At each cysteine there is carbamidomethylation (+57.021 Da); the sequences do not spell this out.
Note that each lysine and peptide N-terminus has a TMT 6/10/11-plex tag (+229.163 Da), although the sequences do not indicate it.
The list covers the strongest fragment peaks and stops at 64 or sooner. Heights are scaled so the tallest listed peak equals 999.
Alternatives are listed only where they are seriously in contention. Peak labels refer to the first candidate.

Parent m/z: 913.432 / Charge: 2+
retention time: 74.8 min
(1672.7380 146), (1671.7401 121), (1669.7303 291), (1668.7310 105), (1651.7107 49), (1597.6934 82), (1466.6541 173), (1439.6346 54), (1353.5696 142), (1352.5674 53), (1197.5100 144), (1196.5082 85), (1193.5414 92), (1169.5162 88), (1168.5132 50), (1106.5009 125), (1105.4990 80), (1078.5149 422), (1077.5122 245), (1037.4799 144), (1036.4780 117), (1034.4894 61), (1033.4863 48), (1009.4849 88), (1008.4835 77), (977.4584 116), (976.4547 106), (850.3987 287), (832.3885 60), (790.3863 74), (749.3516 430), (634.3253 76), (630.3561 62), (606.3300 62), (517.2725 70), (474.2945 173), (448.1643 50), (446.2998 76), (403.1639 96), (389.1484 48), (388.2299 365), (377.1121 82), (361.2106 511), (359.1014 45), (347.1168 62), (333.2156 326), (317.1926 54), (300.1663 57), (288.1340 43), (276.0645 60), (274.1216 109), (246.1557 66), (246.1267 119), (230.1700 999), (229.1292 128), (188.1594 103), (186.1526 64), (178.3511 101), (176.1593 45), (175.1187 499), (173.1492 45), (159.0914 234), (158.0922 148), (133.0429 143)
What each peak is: 175.1187 = y1+ +R, 246.1557 = y2+ +A, 317.1926 = y3+ +A, 388.2299 = y4+ +A, 517.2725 = y5+ +E, 630.3561 = y6+ +I, 790.3863 = y7+ +C, 1077.5122 = y9+ +TW, 1352.5674 = y11+ +CD, 361.2106 = b1+ +M, 474.2945 = b2+ +L, 634.3253 = b3+ +C, 749.3516 = b4+ +D, 850.3987 = b5+ +T, 1036.4780 = b6+ +W, 1196.5082 = b7+ +C, 158.0922 = y1-NH3+, 229.1292 = y2-NH3+, 300.1663 = y3-NH3+, 832.3885 = b5-H2O+, 333.2156 = a1+, 446.2998 = a2+, 606.3300 = a3+, 1008.4835 = a6+, 1168.5132 = a7+, 246.1267 = LC-CO internal, 274.1216 = LC internal, 276.0645 = CD internal, 288.1340 = TW internal, 347.1168 = WC internal, 359.1014 = CDT-H2O internal, 377.1121 = CDT internal, 389.1484 = LCD internal, 403.1639 = DTW internal, 448.1643 = TWC internal, 133.0429 = imm C(cam), 159.0914 = imm W, 230.1700 = intact tag, 1009.4849 = a6+ isotope, 1037.4799 = b6+ isotope
Hits:
  MLCDTWCIEAAAR 0.99
Modifications: only the fixed ones; Molecular formula: C74[13C]4H125N20[15N]O23S3; Calculated monoisotopic mass: 1824.8524 Da; Cleavages seen: 12 of 12; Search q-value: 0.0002; Protein match: Very long-chain specific acyl-CoA dehydrogenase, mitochondrial (ACADVL, P49748); Residues: 601-613; Precursor neutral mass: 1824.849 Da; Order taken from the database: none

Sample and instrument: The study's record names Homo sapiens and Mus musculus. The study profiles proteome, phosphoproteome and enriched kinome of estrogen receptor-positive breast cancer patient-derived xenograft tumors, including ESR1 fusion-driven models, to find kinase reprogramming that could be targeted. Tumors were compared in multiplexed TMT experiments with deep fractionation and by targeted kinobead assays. The sample: material: patient-derived xenograft tumor; clinical group: ER-positive breast cancer; fraction: 04. Protein digestion was performed with trypsin. Fragmentation by HCD; spectra measured on LTQ Orbitrap.